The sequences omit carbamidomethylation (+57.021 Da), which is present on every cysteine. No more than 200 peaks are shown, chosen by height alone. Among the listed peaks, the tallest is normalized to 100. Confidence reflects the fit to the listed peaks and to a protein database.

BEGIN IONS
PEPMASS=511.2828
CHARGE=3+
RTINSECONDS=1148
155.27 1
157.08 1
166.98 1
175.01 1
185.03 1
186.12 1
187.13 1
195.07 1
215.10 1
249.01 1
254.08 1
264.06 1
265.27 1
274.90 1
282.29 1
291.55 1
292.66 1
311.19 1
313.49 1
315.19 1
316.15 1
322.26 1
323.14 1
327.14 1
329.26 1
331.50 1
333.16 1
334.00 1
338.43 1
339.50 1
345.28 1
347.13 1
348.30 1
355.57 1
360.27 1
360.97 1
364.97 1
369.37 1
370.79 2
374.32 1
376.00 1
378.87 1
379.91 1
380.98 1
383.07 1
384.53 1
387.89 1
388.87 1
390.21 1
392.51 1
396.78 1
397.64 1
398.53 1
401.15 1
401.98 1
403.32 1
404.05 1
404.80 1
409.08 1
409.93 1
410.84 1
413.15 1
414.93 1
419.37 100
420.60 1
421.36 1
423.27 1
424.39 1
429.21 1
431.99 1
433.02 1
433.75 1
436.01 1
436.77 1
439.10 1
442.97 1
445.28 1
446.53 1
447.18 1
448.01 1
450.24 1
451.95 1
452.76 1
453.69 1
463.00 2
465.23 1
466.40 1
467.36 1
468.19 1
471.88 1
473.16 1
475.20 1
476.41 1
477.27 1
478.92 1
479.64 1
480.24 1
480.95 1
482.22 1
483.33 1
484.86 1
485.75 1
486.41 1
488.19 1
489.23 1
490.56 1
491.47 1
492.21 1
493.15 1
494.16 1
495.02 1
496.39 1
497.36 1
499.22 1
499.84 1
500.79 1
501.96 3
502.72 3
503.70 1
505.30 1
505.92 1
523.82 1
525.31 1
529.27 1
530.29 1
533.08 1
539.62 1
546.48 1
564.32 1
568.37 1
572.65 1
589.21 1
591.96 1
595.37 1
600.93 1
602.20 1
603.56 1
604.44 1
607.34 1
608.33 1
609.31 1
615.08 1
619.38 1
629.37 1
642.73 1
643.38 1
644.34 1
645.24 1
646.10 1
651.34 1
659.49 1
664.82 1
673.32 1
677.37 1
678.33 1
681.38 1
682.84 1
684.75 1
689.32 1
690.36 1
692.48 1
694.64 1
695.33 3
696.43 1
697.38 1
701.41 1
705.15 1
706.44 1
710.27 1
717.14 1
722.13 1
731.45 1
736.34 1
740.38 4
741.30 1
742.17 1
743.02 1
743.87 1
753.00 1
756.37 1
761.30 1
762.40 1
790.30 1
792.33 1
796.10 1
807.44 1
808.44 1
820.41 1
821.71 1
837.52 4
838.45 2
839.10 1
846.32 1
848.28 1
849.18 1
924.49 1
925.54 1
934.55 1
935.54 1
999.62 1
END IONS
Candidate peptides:
1. ALLSGSNPPYLPFR (90%)
PTMs: none; Molecular formula: C72H110N18O19; Calculated mass: 1530.8195 Da; Precursor error: +4.6 ppm; Explained intensity: 76%; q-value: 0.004; Protein's organism: Homo sapiens; Precursor neutral mass: 1530.827 Da; Order taken from the database: A1-S6, N7-P8, Y10-R14
Annotated peaks: y3 or b9^2 = 419.37; b9 = 837.52; b8 = 740.38; y8^2 = 502.72; y5 = 695.33; b9 M+1 = 838.45; b8 M+1 = 741.30; y5 M+1 = 696.43

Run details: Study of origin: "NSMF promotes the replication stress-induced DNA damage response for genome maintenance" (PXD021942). organism=Homo sapiens. Conditions of this sample: strain: HEK293T; material: cell lysate; extract: FLAG-M2 immunoprecipitation, in-gel digest. Proteolysis was carried out with trypsin. Spectra were acquired by CID fragmentation; the instrument was Orbitrap Fusion Lumos. The fragment scans are low resolution (about ±0.5 m/z).